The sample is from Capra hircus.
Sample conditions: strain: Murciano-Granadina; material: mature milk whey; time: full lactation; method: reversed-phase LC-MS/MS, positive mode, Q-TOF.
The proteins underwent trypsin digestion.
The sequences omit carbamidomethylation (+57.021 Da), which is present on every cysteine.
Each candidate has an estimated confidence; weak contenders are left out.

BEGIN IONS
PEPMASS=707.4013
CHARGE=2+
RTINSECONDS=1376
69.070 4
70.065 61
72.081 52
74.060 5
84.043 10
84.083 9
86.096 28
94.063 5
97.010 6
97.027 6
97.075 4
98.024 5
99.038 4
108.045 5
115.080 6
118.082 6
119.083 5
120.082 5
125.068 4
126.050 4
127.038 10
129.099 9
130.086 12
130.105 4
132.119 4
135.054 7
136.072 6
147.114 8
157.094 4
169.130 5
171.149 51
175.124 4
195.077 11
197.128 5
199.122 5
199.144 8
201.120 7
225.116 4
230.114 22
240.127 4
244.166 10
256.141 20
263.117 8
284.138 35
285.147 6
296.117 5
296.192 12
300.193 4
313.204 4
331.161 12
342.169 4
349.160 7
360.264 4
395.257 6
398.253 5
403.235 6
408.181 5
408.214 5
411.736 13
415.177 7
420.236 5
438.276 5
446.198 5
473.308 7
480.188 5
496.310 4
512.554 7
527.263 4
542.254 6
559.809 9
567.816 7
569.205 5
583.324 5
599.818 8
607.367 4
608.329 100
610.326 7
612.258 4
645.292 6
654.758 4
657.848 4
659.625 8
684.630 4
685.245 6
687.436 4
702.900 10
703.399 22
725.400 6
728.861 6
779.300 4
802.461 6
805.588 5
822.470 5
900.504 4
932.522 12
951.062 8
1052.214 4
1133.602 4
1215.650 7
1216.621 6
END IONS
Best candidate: VVPWMNTINLVK (confidence 0.95)
Theoretical neutral mass: 1412.7850 Da
Mass error: +2.2 ppm
Intensity explained: 46%
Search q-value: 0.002
Precursor neutral mass: 1412.788 Da
What each peak is: 608.329 (y(10)^2), 70.065 (P immonium), 72.081 (V immonium), 171.149 (a(2)), 284.138 (int PW), 86.096 (L/I immonium), 932.522 (y(8)), 296.192 (b(3)), 130.086 (y(1)-NH3), 559.809 (y(9)^2), 147.114 (y(1)), 599.818 (y(10)-NH3^2), 199.144 (b(2)), 473.308 (y(4)), 415.177 (int PWM), 1215.650 (y(10)), 197.128 (int VP), 74.060 (T immonium), 687.436 (y(6))